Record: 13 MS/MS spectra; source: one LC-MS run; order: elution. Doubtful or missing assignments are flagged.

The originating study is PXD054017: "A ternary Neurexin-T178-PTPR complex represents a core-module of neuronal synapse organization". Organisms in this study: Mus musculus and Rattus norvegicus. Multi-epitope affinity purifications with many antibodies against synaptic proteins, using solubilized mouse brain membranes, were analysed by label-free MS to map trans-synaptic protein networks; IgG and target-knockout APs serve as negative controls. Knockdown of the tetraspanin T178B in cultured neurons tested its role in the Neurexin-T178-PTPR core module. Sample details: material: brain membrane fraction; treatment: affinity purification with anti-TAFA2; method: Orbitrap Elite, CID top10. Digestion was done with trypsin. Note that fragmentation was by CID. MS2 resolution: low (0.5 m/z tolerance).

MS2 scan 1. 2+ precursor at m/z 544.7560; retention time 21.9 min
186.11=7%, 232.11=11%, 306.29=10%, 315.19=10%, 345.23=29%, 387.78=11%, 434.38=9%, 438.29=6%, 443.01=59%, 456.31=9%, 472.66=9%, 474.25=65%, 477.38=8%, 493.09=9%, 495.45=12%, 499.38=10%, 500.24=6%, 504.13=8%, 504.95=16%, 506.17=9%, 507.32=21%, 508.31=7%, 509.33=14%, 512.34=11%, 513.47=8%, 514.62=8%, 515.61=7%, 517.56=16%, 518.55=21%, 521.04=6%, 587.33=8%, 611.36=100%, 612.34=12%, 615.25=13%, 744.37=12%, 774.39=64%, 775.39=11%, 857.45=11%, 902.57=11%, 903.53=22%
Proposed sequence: GQQ[Deamidated]YHEIGR (80%) or GQ[Deamidated]QYHEIGR (5%)
The fragments leave the site open.
Interpreted peaks, assuming the first: y2 at 232.11, y3 at 345.23, y4 at 474.25, y5 at 611.36, y5²⁺ at 306.29, y6 at 774.39, y6²⁺ at 387.78, y7 at 903.53, b2 at 186.11, b3 at 315.19, b5 at 615.25, b6 at 744.37, b7 at 857.45, y4-H2O at 456.31, y5+i at 612.34, y6+i at 775.39

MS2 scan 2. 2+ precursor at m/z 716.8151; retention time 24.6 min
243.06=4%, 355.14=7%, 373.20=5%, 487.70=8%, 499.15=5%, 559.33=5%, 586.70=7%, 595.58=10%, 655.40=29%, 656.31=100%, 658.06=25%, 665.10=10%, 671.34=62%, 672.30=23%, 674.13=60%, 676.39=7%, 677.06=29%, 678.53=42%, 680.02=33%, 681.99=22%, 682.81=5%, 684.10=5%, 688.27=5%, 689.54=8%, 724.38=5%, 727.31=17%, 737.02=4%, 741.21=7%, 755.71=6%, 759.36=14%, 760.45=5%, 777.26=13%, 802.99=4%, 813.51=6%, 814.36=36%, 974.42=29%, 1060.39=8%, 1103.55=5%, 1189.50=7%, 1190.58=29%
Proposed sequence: LESEC[Carbamidomethyl]SAPGEQ[Deamidated]PK (99%)
Error: -2.2 ppm
Share of listed intensity explained: 43%
Bond coverage: 9 of 12
Interpreted peaks: y3 at 373.20, y5 at 559.33, y6 at 656.31, y7 at 727.31, y8 at 814.36, y9 at 974.42, y9²⁺ at 487.70, y10 at 1103.55, y11 at 1190.58, y11²⁺ at 595.58, b2 at 243.06, b7 at 777.26, b10 at 1060.39, b11 at 1189.50, y11-H2O²⁺ at 586.70, b6-H2O at 688.27, b7-H2O at 759.36, b7-H2O+i at 760.45

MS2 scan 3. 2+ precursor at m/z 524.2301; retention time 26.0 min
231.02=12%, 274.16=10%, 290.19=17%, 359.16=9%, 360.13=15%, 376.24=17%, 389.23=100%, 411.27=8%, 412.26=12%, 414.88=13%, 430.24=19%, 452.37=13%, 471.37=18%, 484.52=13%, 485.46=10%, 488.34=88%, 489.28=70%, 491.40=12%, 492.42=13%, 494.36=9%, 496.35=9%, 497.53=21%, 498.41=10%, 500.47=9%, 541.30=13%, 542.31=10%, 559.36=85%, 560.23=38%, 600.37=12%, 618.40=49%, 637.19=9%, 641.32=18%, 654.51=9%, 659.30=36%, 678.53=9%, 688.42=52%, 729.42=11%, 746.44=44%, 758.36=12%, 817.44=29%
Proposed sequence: N[Deamidated]DEEAVVDR (99%)
Error: -5.7 ppm
Share of listed intensity explained: 48%
Bond coverage: 6 of 8
Interpreted peaks: y2 at 290.19, y3 at 389.23, y4 at 488.34, y5 at 559.36, y6 at 688.42, y7 at 817.44, b2 at 231.02, b3 at 360.13, b6 at 659.30, b7 at 758.36, b6-H2O at 641.32

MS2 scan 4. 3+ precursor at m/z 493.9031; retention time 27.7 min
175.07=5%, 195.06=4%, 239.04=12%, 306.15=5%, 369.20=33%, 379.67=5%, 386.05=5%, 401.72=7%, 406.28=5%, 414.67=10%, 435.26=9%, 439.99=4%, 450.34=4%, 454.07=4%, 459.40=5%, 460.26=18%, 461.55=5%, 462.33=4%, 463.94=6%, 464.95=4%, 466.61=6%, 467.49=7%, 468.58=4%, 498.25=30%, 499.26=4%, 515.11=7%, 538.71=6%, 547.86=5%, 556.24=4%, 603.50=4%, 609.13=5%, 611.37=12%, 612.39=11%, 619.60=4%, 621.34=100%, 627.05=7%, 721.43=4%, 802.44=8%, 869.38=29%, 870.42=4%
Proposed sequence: THFEKE[Dehydrated]DLEGHR (40%) or THFEKED[Dehydrated]LEGHR (40%) or THFE[Dehydrated]KEDLEGHR (10%)
The fragments leave the site open.
Interpreted peaks, assuming the first: y1 at 175.07, y3 at 369.20, y4 at 498.25, y5 at 611.37, y5²⁺ at 306.15, y10²⁺ at 621.34, y10³⁺ at 414.67, y11³⁺ at 460.26, b2 at 239.04, b4 at 515.11, b7 at 869.38, b7²⁺ at 435.26, b9²⁺ at 556.24, y4+i at 499.26, b7+i at 870.42

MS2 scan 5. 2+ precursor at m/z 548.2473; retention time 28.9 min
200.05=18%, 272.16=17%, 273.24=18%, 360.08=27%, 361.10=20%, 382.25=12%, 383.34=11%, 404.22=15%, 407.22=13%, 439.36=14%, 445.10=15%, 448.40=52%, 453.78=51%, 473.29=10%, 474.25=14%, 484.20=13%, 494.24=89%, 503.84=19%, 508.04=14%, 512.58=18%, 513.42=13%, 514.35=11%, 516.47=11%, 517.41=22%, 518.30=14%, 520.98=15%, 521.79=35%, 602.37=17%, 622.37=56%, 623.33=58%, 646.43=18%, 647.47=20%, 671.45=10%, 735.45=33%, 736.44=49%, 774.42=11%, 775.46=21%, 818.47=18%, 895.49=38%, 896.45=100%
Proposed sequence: AQC[Carbamidomethyl]IQ[Deamidated]SMTR (90%) or AQ[Deamidated]C[Carbamidomethyl]IQSMTR (5%)
The fragments leave the site open.
Error: -4.4 ppm
Share of listed intensity explained: 37%
Bond coverage: 5 of 8
Interpreted peaks, assuming the first: y3 at 407.22, y4 at 494.24, y5 at 623.33, y6 at 736.44, y7 at 896.45, b2 at 200.05, b3 at 360.08, b4 at 473.29, b5 at 602.37

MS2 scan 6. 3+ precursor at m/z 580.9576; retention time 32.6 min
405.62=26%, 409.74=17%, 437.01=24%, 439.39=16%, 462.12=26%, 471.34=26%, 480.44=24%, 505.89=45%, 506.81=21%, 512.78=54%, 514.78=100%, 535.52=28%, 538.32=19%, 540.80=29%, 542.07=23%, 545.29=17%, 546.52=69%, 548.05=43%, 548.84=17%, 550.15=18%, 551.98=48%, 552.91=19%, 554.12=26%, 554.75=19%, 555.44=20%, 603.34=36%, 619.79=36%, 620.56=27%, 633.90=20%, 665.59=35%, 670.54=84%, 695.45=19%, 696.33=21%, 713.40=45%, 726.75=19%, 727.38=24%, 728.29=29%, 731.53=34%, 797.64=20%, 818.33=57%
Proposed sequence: QQSLQQPLSQN[Deamidated]QQGR (55%) or QQSLQQPLSQNQ[Deamidated]QGR (20%) or QQSLQQPLSQNQQ[Deamidated]GR (10%) or other (15%)
The fragments leave the site open.
Interpreted peaks, assuming the first: y5 at 603.34, y6 at 731.53, y7 at 818.33, y7²⁺ at 409.74, y9²⁺ at 514.78, b6 at 713.40, b9²⁺ at 505.89, b6-H2O at 695.45, b6-NH3 at 696.33

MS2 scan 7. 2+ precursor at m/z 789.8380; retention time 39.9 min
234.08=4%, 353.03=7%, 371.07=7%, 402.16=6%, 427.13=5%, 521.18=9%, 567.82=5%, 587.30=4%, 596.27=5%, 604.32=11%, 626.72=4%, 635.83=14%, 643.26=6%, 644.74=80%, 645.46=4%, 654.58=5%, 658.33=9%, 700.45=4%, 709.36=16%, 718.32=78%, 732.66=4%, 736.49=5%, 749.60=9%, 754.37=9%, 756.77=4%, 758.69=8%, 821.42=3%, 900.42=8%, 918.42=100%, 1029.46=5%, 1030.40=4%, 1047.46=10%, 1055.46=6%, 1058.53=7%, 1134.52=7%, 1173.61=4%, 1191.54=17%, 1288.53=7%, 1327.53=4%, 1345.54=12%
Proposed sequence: [Formyl]-DFPGSEPYHSAESK (85%) or other (15%)
Error: -1.2 ppm
Share of listed intensity explained: 83%
Bond coverage: 10 of 13
Taxon: Mus musculus
Interpreted peaks: y2 at 234.08, y5 at 521.18, y6 at 658.33, y7 at 821.42, y8 at 918.42, y9 at 1047.46, y10 at 1134.52, y10²⁺ at 567.82, y11 at 1191.54, y11²⁺ at 596.27, y12 at 1288.53, y12²⁺ at 644.74, y13²⁺ at 718.32, b9 at 1058.53, b12 at 1345.54, y7-H2O²⁺ at 402.16, y8-H2O at 900.42, y9-H2O at 1029.46, y11-H2O at 1173.61, y11-H2O²⁺ at 587.30, y12-H2O²⁺ at 635.83, y13-H2O²⁺ at 709.36, b4-H2O at 427.13, b6-H2O at 643.26, b12-H2O at 1327.53

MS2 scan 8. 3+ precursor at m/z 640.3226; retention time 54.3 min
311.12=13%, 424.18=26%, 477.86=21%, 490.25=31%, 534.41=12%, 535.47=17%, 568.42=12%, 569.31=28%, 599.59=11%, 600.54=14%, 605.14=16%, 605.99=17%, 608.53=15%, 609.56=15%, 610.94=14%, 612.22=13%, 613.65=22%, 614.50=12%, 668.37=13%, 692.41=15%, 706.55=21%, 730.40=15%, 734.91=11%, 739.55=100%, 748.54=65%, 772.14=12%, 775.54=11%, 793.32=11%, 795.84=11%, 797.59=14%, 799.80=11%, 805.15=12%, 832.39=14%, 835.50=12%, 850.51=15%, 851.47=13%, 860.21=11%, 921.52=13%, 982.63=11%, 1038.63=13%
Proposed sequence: AQE[Dehydrated]LPAKDFSGTSDPFVK (70%) or AQELPAKD[Dehydrated]FSGTSDPFVK (15%) or other (15%)
The fragments leave the site open.
Interpreted peaks, assuming the first: y4 at 490.25, y6 at 692.41, y7 at 793.32, y8 at 850.51, y11²⁺ at 600.54, y14²⁺ at 748.54, y15²⁺ at 805.15, b3 at 311.12, b4 at 424.18, b8 at 835.50, b9 at 982.63, b10²⁺ at 535.47, y8-H2O at 832.39, y14-H2O²⁺ at 739.55, b14-H2O²⁺ at 706.55, y5 or b12-H2O²⁺ at 605.14

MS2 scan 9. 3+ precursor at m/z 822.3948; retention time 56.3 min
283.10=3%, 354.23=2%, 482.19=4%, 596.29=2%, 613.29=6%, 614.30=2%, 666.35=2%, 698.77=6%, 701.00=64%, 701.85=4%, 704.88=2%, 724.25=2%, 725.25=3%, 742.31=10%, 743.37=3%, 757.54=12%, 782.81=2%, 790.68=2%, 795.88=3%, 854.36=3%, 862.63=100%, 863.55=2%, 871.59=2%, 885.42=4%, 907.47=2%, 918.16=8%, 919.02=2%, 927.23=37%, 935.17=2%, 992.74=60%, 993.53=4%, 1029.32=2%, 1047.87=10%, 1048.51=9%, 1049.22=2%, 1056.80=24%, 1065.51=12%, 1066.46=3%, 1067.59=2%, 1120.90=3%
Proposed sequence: D[Dehydrated]QGAQMEPLLPTRNDEEAVVDR (40%) or other (60%)
Interpreted peaks: y12²⁺ at 701.00, y13²⁺ at 757.54, y15²⁺ at 862.63, y16²⁺ at 927.23, y17²⁺ at 992.74, y18²⁺ at 1056.80, b3 at 283.10, b4 at 354.23, b5 at 482.19, b6 at 613.29, b7 at 742.31, b10 at 1065.51, y16-H2O²⁺ at 918.16, b6-NH3 at 596.29, b7-H2O at 724.25, b7-NH3 at 725.25, b10-NH3 at 1048.51, y18-H2O²⁺ or y18-NH3²⁺ at 1047.87, b6+i at 614.30, b7+i at 743.37, b10+i at 1066.46

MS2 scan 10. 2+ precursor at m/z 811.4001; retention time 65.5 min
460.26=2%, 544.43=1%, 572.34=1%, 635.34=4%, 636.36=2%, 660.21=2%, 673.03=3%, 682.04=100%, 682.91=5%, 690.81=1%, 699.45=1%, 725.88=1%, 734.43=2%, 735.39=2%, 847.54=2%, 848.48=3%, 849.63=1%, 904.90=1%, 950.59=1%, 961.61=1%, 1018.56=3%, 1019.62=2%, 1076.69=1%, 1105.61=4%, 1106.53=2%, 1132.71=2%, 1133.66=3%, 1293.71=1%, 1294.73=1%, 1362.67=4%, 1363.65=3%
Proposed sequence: TAMWGNLLVTADN[Deamidated]SK (50%) or other (50%)
Interpreted peaks: y7 at 735.39, y8 at 848.48, y12²⁺ at 660.21, y8+i at 849.63

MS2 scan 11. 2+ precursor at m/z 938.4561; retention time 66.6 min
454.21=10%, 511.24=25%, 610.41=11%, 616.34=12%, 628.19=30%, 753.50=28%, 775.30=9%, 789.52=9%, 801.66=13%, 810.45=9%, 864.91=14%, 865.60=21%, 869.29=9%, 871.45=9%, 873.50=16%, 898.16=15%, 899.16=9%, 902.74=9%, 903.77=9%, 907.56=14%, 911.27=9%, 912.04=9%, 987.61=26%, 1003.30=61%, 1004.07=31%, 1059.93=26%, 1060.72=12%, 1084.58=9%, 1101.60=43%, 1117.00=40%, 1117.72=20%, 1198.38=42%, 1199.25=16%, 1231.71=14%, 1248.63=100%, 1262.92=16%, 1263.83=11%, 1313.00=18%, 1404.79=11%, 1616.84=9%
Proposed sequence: [Formyl]-DLNTGVFNNQENEILK (80%) or other (20%)
Interpreted peaks: y5 at 616.34, y7 at 873.50, y8 at 987.61, y9 at 1101.60, y10 at 1248.63, y12 at 1404.79, y13²⁺ at 753.50, y14²⁺ at 810.45, b6 at 628.19, b7 at 775.30, b9 at 1003.30, b14 at 1616.84, y9-NH3 at 1084.58, y10-NH3 at 1231.71, y14-H2O²⁺ at 801.66, b4-H2O at 454.21, b5-H2O at 511.24, b6-H2O at 610.41, b8-H2O at 871.45

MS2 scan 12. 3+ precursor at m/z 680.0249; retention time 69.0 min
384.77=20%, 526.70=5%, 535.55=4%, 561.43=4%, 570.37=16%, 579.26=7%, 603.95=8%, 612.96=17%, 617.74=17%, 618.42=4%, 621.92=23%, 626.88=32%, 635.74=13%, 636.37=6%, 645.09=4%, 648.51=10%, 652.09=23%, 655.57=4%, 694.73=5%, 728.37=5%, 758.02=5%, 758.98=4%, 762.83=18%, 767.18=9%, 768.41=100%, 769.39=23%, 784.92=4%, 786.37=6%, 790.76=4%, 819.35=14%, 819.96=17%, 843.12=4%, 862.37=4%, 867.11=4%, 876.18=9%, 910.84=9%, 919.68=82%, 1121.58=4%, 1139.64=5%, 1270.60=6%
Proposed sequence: SLSLGGHVGFDSLPDQLVS[Dehydrated]K (30%) or SLSLGGHVGFDSLPD[Dehydrated]QLVSK (5%) or other (65%)
The fragments leave the site open.
Interpreted peaks, assuming the first: y7 at 768.41, y7²⁺ at 384.77, y14²⁺ at 762.83, y15²⁺ at 790.76, y16²⁺ at 819.35, y17²⁺ at 876.18, y18²⁺ at 919.68, b7 at 652.09, b12²⁺ at 579.26, b13 at 1270.60, b17²⁺ at 862.37, y17-H2O²⁺ at 867.11, b11-H2O²⁺ at 526.70, b12-H2O at 1139.64, b12-H2O²⁺ at 570.37, b13-H2O²⁺ at 626.88, y18-H2O²⁺ or y18-NH3²⁺ at 910.84, y7+i at 769.39

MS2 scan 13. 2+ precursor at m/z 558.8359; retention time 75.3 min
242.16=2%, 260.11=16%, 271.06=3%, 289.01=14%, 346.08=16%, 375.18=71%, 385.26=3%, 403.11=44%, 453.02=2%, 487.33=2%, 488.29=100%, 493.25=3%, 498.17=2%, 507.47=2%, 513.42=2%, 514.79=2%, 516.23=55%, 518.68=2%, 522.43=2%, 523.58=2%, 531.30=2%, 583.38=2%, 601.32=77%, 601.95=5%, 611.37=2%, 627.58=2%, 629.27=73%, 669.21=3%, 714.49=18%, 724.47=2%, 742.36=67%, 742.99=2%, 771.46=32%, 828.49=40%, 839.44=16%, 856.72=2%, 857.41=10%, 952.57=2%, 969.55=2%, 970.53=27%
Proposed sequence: [Formyl]-IFGGLILDIK (45%) or [Formyl]-LFGGLILDIK (45%)
The sequence fits with Ile and with Leu.
Interpreted peaks, assuming the first: y2 at 260.11, y3 at 375.18, y4 at 488.29, y5 at 601.32, y6 at 714.49, y7 at 771.46, y8 at 828.49, b2 at 289.01, b3 at 346.08, b4 at 403.11, b5 at 516.23, b6 at 629.27, b7 at 742.36, b8 at 857.41, b9 at 970.53, y2-H2O at 242.16, y5-H2O at 583.38, b2-H2O at 271.06, b4-H2O at 385.26, b5-H2O at 498.17, b6-H2O at 611.37, b8-H2O at 839.44, b9-H2O at 952.57